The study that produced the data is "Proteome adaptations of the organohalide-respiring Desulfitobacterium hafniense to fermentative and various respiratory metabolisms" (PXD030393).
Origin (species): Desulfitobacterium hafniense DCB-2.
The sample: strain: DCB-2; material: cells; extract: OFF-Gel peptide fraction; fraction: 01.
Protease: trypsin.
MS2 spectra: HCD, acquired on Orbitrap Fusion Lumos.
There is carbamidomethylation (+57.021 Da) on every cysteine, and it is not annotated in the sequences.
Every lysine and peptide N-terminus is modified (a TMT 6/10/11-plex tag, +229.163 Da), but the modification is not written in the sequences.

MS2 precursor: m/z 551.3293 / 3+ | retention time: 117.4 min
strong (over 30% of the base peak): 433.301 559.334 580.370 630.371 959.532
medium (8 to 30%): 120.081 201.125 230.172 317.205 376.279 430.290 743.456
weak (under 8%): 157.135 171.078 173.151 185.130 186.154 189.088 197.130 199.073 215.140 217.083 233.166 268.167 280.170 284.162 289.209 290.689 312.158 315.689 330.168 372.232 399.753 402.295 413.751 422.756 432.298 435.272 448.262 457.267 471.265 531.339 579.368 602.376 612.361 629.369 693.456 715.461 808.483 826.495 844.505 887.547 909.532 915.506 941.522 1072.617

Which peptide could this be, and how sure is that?
SIEALTDIFGK (99%)

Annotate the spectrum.
433.30 = y2 | 630.37 = b4 | 580.37 = y3 | 559.33 = b3 | 959.53 = b7 | 743.46 = b5 | 120.08 = Imm-F | 230.17 = whole tag | 376.28 = y1 | 430.29 = b2 | 317.21 = b1 | 602.38 = a4 | 693.46 = y4 | 217.08 = internal TD | 808.48 = y5 | 531.34 = a3 | 844.51 = b6 | 941.52 = b7-H2O | 402.30 = a2 | 197.13 = internal LT-H2O | 715.46 = a5 | 612.36 = b4-H2O | 312.16 = internal LTD-H2O | 826.50 = b6-H2O | 290.69 = y3²⁺ | 330.17 = internal LTD | 909.53 = y6 | 1072.62 = b8 | 199.07 = internal TD-H2O | 157.14 = internal AL-CO | 189.09 = internal TD-CO | 289.21 = a1 | 185.13 = internal AL | 215.14 = internal LT

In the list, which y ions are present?
y1, y2, y3, y4, y5 and y6.

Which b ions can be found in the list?
b1, b2, b3, b4, b5, b6, b7 and b8.